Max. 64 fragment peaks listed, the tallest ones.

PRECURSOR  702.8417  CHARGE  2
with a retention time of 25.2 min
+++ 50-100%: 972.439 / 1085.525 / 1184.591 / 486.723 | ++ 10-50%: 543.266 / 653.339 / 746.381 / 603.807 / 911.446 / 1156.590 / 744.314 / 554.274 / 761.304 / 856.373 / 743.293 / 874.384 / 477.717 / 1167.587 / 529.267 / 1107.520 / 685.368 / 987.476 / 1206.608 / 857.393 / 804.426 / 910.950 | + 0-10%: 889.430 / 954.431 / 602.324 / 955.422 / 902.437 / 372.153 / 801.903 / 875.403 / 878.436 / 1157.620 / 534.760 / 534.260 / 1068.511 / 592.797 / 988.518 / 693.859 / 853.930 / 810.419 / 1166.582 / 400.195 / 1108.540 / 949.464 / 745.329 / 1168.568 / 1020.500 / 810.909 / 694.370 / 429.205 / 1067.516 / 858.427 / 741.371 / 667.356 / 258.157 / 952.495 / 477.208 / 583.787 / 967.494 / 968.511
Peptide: QREQSDLDLVMA
Reliability: leaning, 70%
Annotation:
429.205: b7++
477.717: b8-H2O++
486.723: b8++
534.260: b9-H2O++
534.760: b9-NH3++
543.266: b9++
583.787: b10-H2O++
592.797: b10++
744.314: b6
954.431: b8-H2O
955.422: b8-NH3
972.439: b8
1067.516: b9-H2O
1068.511: b9-NH3
1085.525: b9
1156.590: a10
1166.582: b10-H2O
1184.591: b10

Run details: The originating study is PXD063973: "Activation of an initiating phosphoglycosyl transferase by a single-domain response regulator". Species of origin: Myxococcus xanthus DK 1622. Sample conditions: strain: DK1622 background; material: cells. Digestion was done with trypsin. Acquisition: HCD on Orbitrap Exploris 480.